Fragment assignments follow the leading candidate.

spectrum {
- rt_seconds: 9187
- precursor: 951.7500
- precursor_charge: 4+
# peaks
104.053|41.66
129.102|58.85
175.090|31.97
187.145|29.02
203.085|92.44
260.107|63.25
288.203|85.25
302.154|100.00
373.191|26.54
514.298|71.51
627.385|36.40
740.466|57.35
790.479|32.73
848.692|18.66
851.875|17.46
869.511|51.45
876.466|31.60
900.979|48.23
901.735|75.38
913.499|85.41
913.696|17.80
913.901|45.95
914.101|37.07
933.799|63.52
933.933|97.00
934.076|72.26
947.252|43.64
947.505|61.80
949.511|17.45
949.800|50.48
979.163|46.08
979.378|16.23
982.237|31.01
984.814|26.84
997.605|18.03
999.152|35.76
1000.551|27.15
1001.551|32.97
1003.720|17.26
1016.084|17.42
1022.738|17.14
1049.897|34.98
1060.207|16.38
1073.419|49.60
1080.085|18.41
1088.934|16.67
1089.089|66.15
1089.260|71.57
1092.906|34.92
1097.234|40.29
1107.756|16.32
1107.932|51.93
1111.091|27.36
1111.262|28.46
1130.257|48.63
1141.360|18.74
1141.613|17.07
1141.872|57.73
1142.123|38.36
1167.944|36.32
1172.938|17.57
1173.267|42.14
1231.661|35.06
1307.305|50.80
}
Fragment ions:
288.203: y(2)
514.298: y(4)
627.385: y(5)
740.466: y(6)
869.511: y(7)
997.605: y(8)
1130.257: y(29) 3+
1167.944: y(30) 3+
900.979: y(31) 4+
203.085: b(2)
302.154: b(3)
1097.234: b(29) 3+
175.090: a(2)
947.252: p-NH3 4+
104.053: M immonium
947.505: p-NH3 4+ iso1
Call: MAVLNEQVKEAEGSSAEYKKEIEELKELLPEIR at M+1
Chance of being right: 80%
Measured neutral mass: 3802.971 Da (M+1 peak)

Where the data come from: The sample was taken from Homo sapiens. Experimental condition: strain: K562; material: cytoplasmic fraction; extract: total protein; method: nanoLC-MS/MS Q Exactive Plus, data-dependent; fraction: unfractionated. The digestion used trypsin. The data were collected using HCD fragmentation.